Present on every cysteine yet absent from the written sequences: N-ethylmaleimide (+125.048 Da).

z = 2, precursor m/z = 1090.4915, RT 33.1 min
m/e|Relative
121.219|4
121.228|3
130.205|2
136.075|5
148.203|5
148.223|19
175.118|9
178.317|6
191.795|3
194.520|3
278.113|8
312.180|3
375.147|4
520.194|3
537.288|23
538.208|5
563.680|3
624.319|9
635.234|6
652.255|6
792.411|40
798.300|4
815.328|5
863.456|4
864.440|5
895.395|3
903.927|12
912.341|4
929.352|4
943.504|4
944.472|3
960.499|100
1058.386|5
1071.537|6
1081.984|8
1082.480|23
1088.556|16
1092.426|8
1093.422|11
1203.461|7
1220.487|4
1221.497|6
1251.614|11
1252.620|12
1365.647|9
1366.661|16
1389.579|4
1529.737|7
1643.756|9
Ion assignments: y1 +R (175.12) | y2 +H (312.18) | y4 +PQ (537.29) | y5 +S (624.32) | y7 +PA (792.41) | y8 +A (863.46) | y9 +P (960.50) | y10 +Q (1088.56) | y11 +Y (1251.61) | y12 +N (1365.65) | b4 (375.15) | b5 +Y (538.21) | b6 +N (652.26) | b7 +Y (815.33) | b8 +N (929.35) | b9 +Y (1092.43) | b10 +Q (1220.49) | y10-NH3 (1071.54) | b5-H2O (520.19) | b6-NH3 (635.23) | b7-NH3 (798.30) | b8-NH3 (912.34) | b10-NH3 (1203.46) | precursor-NH3²⁺ (1081.98) | internal YN (278.11) | imm Y (136.08) | b10 iso1 (1221.50) | y11 iso1 (1252.62)
Potential peptides:
* ASTDYNYNYQPAPASPQHR | very strong, 99%
PTMs: none
Monoisotopic mass: 2178.9719 Da
Mass error: -1.6 ppm
Matched intensity: 69%
Cleavages seen: 13 of 18
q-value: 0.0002
Neutral mass: 2178.968 Da
Order not fixed by the main ion series: A1-D4, P13-A14, P16-Q17

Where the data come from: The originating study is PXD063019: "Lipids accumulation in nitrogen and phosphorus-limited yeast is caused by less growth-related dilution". Species listed for the study: Yarrowia lipolytica and Rhodotorula toruloides. Experimental condition: strain: IFO0880; material: cells; method: label-free data-dependent acquisition, Orbitrap Fusion Lumos. The sample was digested using trypsin. MS2 fragmentation method: HCD.